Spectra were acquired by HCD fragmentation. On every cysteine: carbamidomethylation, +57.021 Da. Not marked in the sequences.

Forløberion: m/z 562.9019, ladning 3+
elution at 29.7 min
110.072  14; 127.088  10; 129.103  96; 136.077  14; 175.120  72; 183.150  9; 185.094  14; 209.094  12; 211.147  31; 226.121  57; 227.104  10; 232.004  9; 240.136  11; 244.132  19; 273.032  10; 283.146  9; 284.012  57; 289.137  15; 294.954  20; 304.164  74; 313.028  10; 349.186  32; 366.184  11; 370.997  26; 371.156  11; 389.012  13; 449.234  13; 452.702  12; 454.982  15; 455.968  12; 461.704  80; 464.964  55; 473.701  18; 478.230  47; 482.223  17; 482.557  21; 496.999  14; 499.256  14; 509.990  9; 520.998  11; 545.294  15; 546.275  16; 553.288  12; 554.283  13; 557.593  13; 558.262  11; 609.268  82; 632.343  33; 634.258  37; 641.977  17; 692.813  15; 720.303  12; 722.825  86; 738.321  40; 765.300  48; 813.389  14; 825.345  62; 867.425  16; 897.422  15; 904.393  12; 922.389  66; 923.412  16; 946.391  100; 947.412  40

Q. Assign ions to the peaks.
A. 609.268 (y(5)); 461.704 (y(8)++); 175.120 (y(1)); 922.389 (y(8)); 825.345 (y(7)); 226.121 (b(2)-H2O); 765.300 (b(7)); 478.230 (y(4)); 738.321 (y(6)); 634.258 (b(6)); 349.186 (y(3)); 244.132 (b(2)); 720.303 (y(6)-H2O); 452.702 (y(8)-H2O++); 904.393 (y(8)-H2O); 227.104 (b(2)-NH3)

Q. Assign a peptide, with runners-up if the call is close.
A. DKMDGSMPSEMESSR (98%)

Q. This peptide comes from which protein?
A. cTAGE family member 15 (CTAGE15, A4D2H0), residues 651 to 665; the same sequence is also encoded elsewhere (other genes: 3).

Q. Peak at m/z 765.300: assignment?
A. The ion at m/z 765.300 is b(7), corresponding to the first 7 residues (DKMDGSM), charge 1+.

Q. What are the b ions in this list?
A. b2, b6 and b7.